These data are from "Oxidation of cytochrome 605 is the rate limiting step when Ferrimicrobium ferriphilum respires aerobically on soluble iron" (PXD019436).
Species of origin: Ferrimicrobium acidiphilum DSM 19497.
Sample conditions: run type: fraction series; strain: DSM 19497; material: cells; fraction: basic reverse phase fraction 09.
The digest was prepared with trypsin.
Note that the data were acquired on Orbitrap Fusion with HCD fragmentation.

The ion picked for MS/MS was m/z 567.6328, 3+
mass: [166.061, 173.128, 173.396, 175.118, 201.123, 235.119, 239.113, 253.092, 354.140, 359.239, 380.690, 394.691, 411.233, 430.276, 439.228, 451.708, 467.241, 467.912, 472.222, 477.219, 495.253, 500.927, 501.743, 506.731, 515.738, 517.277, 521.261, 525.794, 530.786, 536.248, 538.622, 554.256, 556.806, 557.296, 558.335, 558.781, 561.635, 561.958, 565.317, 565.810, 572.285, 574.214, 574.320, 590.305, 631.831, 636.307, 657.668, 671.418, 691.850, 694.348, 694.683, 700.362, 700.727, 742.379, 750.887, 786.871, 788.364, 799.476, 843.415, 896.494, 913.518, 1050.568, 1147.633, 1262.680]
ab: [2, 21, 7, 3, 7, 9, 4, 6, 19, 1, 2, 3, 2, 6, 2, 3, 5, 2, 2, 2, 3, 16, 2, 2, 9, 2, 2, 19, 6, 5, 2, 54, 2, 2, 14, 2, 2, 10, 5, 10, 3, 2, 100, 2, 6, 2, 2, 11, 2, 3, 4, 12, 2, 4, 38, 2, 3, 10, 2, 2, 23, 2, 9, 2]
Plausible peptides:
1. SITHDPHNQLQALAR [firm, 99%]
Mods: none
Mass error: +0.7 ppm
Bond coverage: 13 of 14
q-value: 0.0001
From protein: D-glycero-alpha-D-manno-heptose 1-phosphate guanylyltransferase (hddC2, A0A0D8FXH3)
Protein's organism: Ferrimicrobium acidiphilum
Order taken from the database: L13-A14
Peak assignments:
173.128 → a2
175.118 → y1
201.123 → b2
235.119 → int. PH
239.113 → int. TH
253.092 → int. HD
354.140 → int. THD
359.239 → y3
394.691 → b7^2
411.233 → a4
430.276 → y4
439.228 → b4
451.708 → b8^2
467.241 → y12^3
477.219 → int. PHNQ
500.927 → y13^3
506.731 → b9-H2O^2
515.738 → b9^2
517.277 → y9-NH3^2
525.794 → y9^2
536.248 → b5-H2O
538.622 → y14^3
554.256 → b5
558.335 → y5
561.958 → p-NH3^3
565.810 → y10-NH3^2
572.285 → b10^2
574.320 → y10^2
590.305 → int. PHNQL
631.831 → y11^2
636.307 → b11^2
671.418 → y6
691.850 → y12-NH3^2
700.362 → y12^2
742.379 → y13-NH3^2
750.887 → y13^2
788.364 → b7
799.476 → y7
896.494 → y8-NH3
913.518 → y8
1050.568 → y9
1147.633 → y10